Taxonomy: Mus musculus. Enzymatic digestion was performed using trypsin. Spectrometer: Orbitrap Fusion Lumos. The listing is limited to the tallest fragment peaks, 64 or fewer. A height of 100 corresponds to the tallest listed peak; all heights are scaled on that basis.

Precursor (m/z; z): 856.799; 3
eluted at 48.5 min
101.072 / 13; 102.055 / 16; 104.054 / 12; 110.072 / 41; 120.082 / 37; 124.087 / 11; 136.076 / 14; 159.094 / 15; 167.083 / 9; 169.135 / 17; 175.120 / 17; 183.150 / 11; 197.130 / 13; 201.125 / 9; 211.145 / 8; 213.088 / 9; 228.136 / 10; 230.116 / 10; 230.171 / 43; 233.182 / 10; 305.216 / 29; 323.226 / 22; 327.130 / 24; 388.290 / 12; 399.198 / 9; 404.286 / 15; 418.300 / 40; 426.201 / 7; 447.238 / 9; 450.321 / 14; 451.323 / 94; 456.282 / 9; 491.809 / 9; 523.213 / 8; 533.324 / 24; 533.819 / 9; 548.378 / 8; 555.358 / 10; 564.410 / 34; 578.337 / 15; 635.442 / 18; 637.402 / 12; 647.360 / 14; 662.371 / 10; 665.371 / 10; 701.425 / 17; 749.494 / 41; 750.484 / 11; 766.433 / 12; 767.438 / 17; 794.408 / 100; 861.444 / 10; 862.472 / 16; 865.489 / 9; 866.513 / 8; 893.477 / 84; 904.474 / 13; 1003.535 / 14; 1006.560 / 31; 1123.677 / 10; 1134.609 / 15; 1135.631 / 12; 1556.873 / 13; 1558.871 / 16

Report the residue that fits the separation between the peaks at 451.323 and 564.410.
Spacing 113.087 -> leucine or isoleucine (L/I), residue mass 113.084.

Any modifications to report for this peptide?
Yes, it has a TMTpro tag on the N-terminus, carbamidomethylation on C2 and a TMTpro tag on K17.

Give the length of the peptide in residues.
Residues: 17.

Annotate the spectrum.
451.323: y1 | 564.410: y2 | 635.442: y3 | 749.494: y4 | 418.300: b1 | 578.337: b2 | 665.371: b3 | 794.408: b4 | 893.477: b5 | 1006.560: b6 | 1134.609: b7 | 647.360: b3-H2O | 213.088: int. PD | 327.130: int. PDN | 399.198: int. NVNA | 426.201: int. PDNV | 101.072: imm. Q | 102.055: imm. E | 104.054: imm. M | 305.216: tag ion

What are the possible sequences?
1. (tmtpro)-IC(cam)SEVLQMEPDNVNALK(tmtpro), probability 99%